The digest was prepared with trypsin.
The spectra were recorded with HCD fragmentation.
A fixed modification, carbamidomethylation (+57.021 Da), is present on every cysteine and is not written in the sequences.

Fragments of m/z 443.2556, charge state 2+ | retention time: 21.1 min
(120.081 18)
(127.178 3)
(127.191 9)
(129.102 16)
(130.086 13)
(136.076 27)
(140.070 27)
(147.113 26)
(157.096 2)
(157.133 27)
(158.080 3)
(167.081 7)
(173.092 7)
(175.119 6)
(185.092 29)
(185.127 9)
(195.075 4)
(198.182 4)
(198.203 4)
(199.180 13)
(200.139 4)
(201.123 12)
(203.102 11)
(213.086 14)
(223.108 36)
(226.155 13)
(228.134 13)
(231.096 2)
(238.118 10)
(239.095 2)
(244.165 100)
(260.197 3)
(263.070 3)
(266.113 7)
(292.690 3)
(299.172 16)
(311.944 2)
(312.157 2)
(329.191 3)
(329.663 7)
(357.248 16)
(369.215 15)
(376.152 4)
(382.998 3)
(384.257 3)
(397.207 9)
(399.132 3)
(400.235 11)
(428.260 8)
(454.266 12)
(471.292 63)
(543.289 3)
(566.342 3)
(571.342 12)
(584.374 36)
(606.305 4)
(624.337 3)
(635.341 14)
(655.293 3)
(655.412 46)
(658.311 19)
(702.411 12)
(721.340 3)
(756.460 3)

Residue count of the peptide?
Peptide length = 8 residues.

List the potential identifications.
ETAINLPK
Confidence in the match: 99%

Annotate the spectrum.
| m/z | ion |
|---|---|
| 147.113 | y1 +K |
| 244.165 | y2 +P |
| 357.248 | y3 +L |
| 471.292 | y4 +N |
| 584.374 | y5 +I |
| 292.690 | y5^2+ |
| 655.412 | y6 +A |
| 756.460 | y7 +T |
| 231.096 | b2 +ET |
| 129.102 | y1-18 |
| 130.086 | y1-17 |
| 226.155 | y2-18 |
| 454.266 | y4-17 |
| 213.086 | b2-18 |
| 397.207 | b4-18 |
| 624.337 | b6-18 |
| 203.102 | a2 |
| 157.133 | internal-AI-28 |
| 173.092 | internal-TA |
| 185.127 | internal-AI |
| 200.139 | internal-IN-28 |
| 228.134 | internal-IN |
| 299.172 | internal-AIN |
Apparently also in the isolation window: LIDDVPGR, charge 2, m/z 442.75; its peaks: y1 175.119, y3 329.191, y4 428.260, y5 543.289, y6 658.311